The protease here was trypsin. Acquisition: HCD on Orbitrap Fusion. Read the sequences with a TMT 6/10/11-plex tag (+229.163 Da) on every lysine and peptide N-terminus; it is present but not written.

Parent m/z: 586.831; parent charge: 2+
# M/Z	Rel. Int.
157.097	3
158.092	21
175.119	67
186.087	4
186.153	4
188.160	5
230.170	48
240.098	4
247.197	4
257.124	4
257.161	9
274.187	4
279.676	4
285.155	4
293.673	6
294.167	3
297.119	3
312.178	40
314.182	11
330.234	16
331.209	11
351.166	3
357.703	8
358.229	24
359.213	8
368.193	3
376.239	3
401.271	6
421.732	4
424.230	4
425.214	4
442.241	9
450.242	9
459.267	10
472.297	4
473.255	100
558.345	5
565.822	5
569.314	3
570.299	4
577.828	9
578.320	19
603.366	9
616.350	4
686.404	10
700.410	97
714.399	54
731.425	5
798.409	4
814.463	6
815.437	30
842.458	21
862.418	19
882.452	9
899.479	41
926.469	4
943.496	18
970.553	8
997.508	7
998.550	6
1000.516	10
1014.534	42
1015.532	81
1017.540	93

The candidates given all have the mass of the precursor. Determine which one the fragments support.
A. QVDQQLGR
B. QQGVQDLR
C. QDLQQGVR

Candidate C.

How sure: secure
Peak labels: 473.255 [b2] | 700.410 [y6] | 175.119 [y1] | 714.399 [b4] | 230.170 [whole tag] | 899.479 [b6] | 815.437 [y7] | 358.229 [b1] | 158.092 [y1-NH3] | 842.458 [b5] | 578.320 [parent-NH3++] | 330.234 [a1] | 314.182 [y3-NH3] | 331.209 [y3] | 686.404 [a4] | 459.267 [y4] | 577.828 [parent-H2O++] | 257.161 [y2-NH3] | 442.241 [y4-NH3] | 882.452 [b6-NH3] | 970.553 [a7] | 814.463 [a5] | 998.550 [b7] | 558.345 [a3] | 798.409 [y7-NH3] | 570.299 [y5-NH3] | 285.155 [int. QGV] | 257.124 [int. QQ] | 186.087 [int. QG] | 274.187 [y2] | 569.314 [b3-NH3] | 294.167 [y5++] | 157.097 [int. GV]